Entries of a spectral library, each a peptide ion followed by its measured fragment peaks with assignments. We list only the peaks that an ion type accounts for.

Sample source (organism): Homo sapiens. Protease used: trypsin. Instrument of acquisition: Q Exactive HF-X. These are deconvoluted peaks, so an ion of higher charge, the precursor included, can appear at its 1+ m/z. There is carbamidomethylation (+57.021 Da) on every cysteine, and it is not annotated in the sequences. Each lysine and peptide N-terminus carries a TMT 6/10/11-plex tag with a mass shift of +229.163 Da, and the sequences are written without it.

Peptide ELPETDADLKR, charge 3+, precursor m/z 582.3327
1100.534(7) "b8"
914.471(6) "b6"
743.462(4) "y4-NH3"
698.394(10) "b4"
670.399(3) "a4"
645.463(60) "y3"
515.353(6) "y2-NH3"
472.298(41) "b2"
444.303(9) "a2"
443.178(3) "int PETD"
416.267(23) "y5(2+)"
359.214(42) "b1"
331.219(13) "a1"
230.171(100) "intact tag"
175.119(45) "y1"
158.093(7) "y1-NH3"
112.087(7) "immonium R-NH3"
102.055(9) "immonium E"
Assignment confidence: high

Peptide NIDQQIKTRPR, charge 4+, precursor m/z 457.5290
1238.760(3) "y8-NH3"
1110.698(3) "y7-NH3"
999.667(2) "y6"
982.637(4) "y6-NH3"
886.583(2) "y5"
869.553(7) "y5-NH3"
700.384(2) "b4"
677.394(2) "y9-NH3(2+)"
619.880(2) "y8-NH3(2+)"
572.325(22) "b3"
512.293(4) "y4-NH3"
429.304(9) "a2"
344.214(30) "b1"
316.219(5) "a1"
272.173(9) "y2"
255.146(5) "y2-NH3"
230.171(100) "intact tag"
175.119(16) "y1"
158.093(3) "y1-NH3"
157.109(1) "y1-H2O"
112.087(7) "immonium R-NH3"
101.071(9) "immonium Q"
Assignment confidence: high

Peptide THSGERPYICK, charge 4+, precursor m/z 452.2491
1338.708(57) "y9"
1321.693(7) "y9-NH3"
1270.684(3) "b9"
1251.675(43) "y8"
1242.683(18) "a9"
1194.656(5) "y7"
1157.593(30) "b8"
1139.583(13) "b8-H2O"
1129.599(82) "a8"
1065.610(6) "y6"
1048.585(3) "y6-NH3"
994.531(10) "b7"
909.510(21) "y5"
897.476(13) "b6"
880.450(27) "b6-NH3"
812.455(3) "y4"
741.376(3) "b5"
649.391(14) "y3"
555.311(7) "b3"
536.308(80) "y2"
519.281(3) "y2-NH3"
468.278(14) "b2"
440.283(6) "a2"
440.238(4) "b6-H2O(2+)"
430.206(9) "int SGER"
386.536(3) "b8(3+)"
376.277(49) "y1"
343.173(6) "int GER"
331.219(36) "b1"
303.224(14) "a1"
297.664(4) "b4-H2O(2+)"
234.643(22) "b2(2+)"
230.171(100) "intact tag"
136.076(9) "immonium Y"
133.043(11) "immonium C(cam)"
112.087(8) "immonium R-NH3"
110.072(61) "immonium H"
102.055(4) "immonium E"
Assignment confidence: high

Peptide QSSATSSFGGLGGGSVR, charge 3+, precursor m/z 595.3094
906.482(5) "y10"
878.445(6) "b7"
860.433(14) "b7-H2O"
850.449(3) "a7"
791.412(8) "b6"
773.402(13) "b6-H2O"
759.413(30) "y9"
704.380(18) "b5"
702.391(12) "y8"
686.371(11) "b5-H2O"
645.370(6) "y7"
603.332(31) "b4"
585.321(4) "b4-H2O"
575.337(6) "a4"
514.283(13) "b3-H2O"
504.300(3) "a3"
475.264(10) "y5"
458.237(3) "y5-NH3"
445.262(7) "b2"
401.215(3) "y4-NH3"
358.230(13) "b1"
343.210(8) "y3-H2O"
330.235(3) "a1"
262.119(6) "int FGG"
259.104(5) "int GGGS"
257.161(5) "y2-NH3"
230.171(100) "intact tag"
205.098(4) "int FG"
187.108(3) "int SV"
175.119(42) "y1"
171.113(10) "int GL"
169.098(3) "int SV-H2O"
159.113(3) "int SV-CO"
158.093(13) "y1-NH3"
143.118(11) "int GL-CO"
120.081(67) "immonium F"
112.087(7) "immonium R-NH3"
101.071(4) "immonium Q"
Assignment confidence: high

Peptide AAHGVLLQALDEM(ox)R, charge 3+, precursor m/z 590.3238
927.492(3) "y8-CH4SO"
814.407(9) "y7-CH4SO"
778.479(16) "b6"
750.486(3) "a6"
750.346(3) "y6"
686.349(13) "y6-CH4SO"
679.309(2) "y5"
665.395(50) "b5"
637.400(45) "a5"
615.312(6) "y5-CH4SO"
566.326(100) "b4"
566.226(2) "y4"
538.331(9) "a4"
509.305(50) "b3"
502.227(4) "y4-CH4SO"
481.309(2) "a3"
451.198(2) "y3"
387.200(10) "y3-CH4SO"
372.245(14) "b2"
344.250(2) "a2"
322.155(2) "y2"
313.188(2) "int LQA"
301.208(5) "b1"
273.213(2) "a1"
258.157(7) "y2-CH4SO"
230.171(56) "intact tag"
175.119(9) "y1"
158.093(2) "y1-NH3"
112.087(2) "immonium R-NH3"
110.071(16) "immonium H"
102.055(1) "immonium E"
101.071(3) "immonium Q"
Assignment confidence: high